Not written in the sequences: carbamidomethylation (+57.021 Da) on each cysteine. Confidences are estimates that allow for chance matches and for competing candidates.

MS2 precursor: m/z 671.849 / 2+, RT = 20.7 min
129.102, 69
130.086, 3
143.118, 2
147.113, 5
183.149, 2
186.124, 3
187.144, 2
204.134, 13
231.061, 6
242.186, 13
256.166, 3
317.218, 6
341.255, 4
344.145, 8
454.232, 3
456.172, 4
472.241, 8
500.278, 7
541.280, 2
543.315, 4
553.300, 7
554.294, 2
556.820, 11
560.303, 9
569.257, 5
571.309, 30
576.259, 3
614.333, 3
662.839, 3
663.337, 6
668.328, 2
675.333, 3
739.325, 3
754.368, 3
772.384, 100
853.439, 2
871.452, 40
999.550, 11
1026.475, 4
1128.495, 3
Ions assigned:
ion	m/z
y1-H2O	129.102
y1-NH3	130.086
y1	147.113
y2-H2O	186.124
y2	204.134
b2	231.061
int(LK)	242.186
y3	317.218
int(LKV)	341.255
b3	344.145
b4-H2O	454.232
int(PDNE)	456.172
b4	472.241
y9++	500.278
a5	543.315
b5-H2O	553.300
y10++	556.820
y5	560.303
int(PDNEL)	569.257
b5	571.309
y11++	614.333
parent-H2O++	662.839
parent-NH3++	663.337
y6	675.333
y7-H2O	754.368
y7	772.384
y8-H2O	853.439
y8	871.452
y9	999.550
b9	1026.475
Best candidate: DDLKVPDNELGK
Posterior probability: 99%
Alternative assignments: none close
Modifications: none | Formula: C57H95N15O22 | Monoisotopic mass: 1341.6776 Da | Stretches of unproven order: N8-E9

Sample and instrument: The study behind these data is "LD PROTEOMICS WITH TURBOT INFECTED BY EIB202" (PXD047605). Organism: Scophthalmus maximus. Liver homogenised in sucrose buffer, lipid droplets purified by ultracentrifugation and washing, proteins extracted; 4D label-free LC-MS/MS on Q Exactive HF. Sample conditions: material: liver lipid droplets; time: 48 hours post-injection; treatment: PBS injection (control). Digestion of the proteins employed trypsin. MS/MS on Q Exactive HF, fragmentation by HCD.